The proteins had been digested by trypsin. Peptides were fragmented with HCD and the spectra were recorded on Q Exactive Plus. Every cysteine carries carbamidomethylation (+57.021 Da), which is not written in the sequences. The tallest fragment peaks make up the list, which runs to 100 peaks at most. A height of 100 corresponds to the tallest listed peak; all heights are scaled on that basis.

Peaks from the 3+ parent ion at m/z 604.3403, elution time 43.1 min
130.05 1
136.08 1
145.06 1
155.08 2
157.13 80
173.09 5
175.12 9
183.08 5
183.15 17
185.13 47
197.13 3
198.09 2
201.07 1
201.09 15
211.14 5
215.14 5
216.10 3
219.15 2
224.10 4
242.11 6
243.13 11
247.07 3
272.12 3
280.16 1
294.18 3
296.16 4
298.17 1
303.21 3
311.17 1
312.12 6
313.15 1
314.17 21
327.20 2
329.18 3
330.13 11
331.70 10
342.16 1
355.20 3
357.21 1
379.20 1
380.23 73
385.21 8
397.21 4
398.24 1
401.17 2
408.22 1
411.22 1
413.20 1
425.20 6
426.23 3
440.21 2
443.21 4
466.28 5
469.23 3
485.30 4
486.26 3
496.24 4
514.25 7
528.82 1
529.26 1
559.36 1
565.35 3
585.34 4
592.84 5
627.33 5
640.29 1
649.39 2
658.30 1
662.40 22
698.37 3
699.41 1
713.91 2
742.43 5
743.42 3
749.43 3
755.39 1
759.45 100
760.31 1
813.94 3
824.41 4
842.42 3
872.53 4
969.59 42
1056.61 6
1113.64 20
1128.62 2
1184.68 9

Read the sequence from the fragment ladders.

Precursor at m/z 604.3403 and 3+, hence neutral mass 1809.999 Da.

In the y series, reading runs from the C-terminus and begins at water plus a proton (19.018):
y1 175.12: +156.10 = R
y2 303.21: +128.09 = K
y3 466.28: +163.07 = Y
y4 565.35: +99.07 = V
y5 662.40: +97.05 = P
y6 759.45: +97.05 = P
y7 872.53: +113.08 = L/I
y8 969.59: +97.06 = P
y9 1056.61: +87.02 = S
y10 1113.64: +57.03 = G
y11 1184.68: +71.04 = A
Delta (MH+ - last y): 626.33 = a gap of unknown composition

b ladder, starting at 1.007 for a proton, read from the N-terminus:
b2 185.13: +184.12 = possibly A + L/I (order not shown)
b3 314.17: +129.04 = E
b4 385.21: +71.04 = A
b5 514.25: +129.04 = E
b6 627.33: +113.08 = L/I
b7 698.37: +71.04 = A
b8 755.39: +57.02 = G
b9 842.42: +87.03 = S

Sequence with mass gaps: <gap 184.12>EAELAGSPLPPVYKR. I and L are not distinguished.

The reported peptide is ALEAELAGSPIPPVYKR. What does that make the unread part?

AL accounts for the 184.12 gap (calc. 184.121).
Whole peptide: calculated 1809.999 Da, measured 1809.999.

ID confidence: 99%
Ions assigned: 175.12 = y_1; 303.21 = y_2; 466.28 = y_3; 565.35 = y_4; 662.40 = y_5; 331.70 = y_5++; 759.45 = y_6; 380.23 = y_6++; 872.53 = y_7; 969.59 = y_8; 485.30 = y_8++; 1056.61 = y_9; 528.82 = y_9++; 1113.64 = y_10; 1184.68 = y_11; 592.84 = y_11++; 649.39 = y_12++; 713.91 = y_13++; 749.43 = y_14++; 813.94 = y_15++; 185.13 = b_2; 314.17 = b_3; 385.21 = b_4; 514.25 = b_5; 627.33 = b_6; 698.37 = b_7; 755.39 = b_8; 842.42 = b_9; 296.16 = b_3-H2O; 496.24 = b_5-H2O; 824.41 = b_9-H2O; 157.13 = a_2; 357.21 = a_4; 486.26 = a_5; 145.06 = GS internal; 173.09 = EA-CO internal; 183.08 = EA-H2O internal; 183.15 = PI-CO internal; 197.13 = PV internal; 198.09 = AGS-H2O internal; 201.09 = EA internal; 211.14 = PI internal; 215.14 = LE-CO internal; 216.10 = AGS internal; 224.10 = GSP-H2O internal; 242.11 = GSP internal; 243.13 = LE internal; 280.16 = SPI-H2O internal; 294.18 = PPV internal; 298.17 = SPI internal; 312.12 = EAE-H2O internal; 313.15 = AGSP internal; 329.18 = LAGS internal; 330.13 = EAE internal; 355.20 = GSPI internal; 443.21 = LEAE internal; 585.34 = PPVYK internal; 136.08 = Imm-Y